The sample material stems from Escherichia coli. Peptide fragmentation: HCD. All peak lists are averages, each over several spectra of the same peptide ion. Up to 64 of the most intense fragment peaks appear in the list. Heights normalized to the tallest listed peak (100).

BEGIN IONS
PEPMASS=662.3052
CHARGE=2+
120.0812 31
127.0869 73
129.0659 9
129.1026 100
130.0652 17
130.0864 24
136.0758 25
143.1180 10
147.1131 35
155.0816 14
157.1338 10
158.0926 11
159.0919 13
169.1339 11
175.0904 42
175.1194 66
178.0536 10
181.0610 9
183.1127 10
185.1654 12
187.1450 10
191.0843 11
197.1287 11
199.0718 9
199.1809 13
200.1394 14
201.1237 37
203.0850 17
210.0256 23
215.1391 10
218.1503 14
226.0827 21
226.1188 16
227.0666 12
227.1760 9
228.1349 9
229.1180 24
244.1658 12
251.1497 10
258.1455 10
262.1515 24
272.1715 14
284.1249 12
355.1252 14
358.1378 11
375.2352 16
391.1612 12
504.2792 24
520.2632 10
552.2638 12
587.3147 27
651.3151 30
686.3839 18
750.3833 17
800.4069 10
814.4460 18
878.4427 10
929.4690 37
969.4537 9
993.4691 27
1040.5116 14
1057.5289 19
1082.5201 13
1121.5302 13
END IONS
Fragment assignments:
175.1194,y1 +R
262.1515,y2 +S
375.2352,y3 +L
504.2792,y4 +E
651.3151,y5 +M(ox)
750.3833,y6 +V
878.4427,y7 +Q
993.4691,y8 +D
1121.5302,y9 +Q
203.0850,b2 +AM
158.0926,y1-NH3
587.3147,y5-CH4SO
686.3839,y6-CH4SO
814.4460,y7-CH4SO
929.4690,y8-CH4SO
1057.5289,y9-CH4SO
552.2638,y9-H2O(2+)
175.0904,a2
Best hit: AMQDQVM(ox)ELSR, probability 0.99
Mods: oxidation on M7 | Molecular formula: C52H90N16O20S2 | Calculated monoisotopic mass: 1322.5959 Da | Explained intensity: 35% | Backbone bonds with an ion: 9 of 10 | Order taken from the database: A1-M2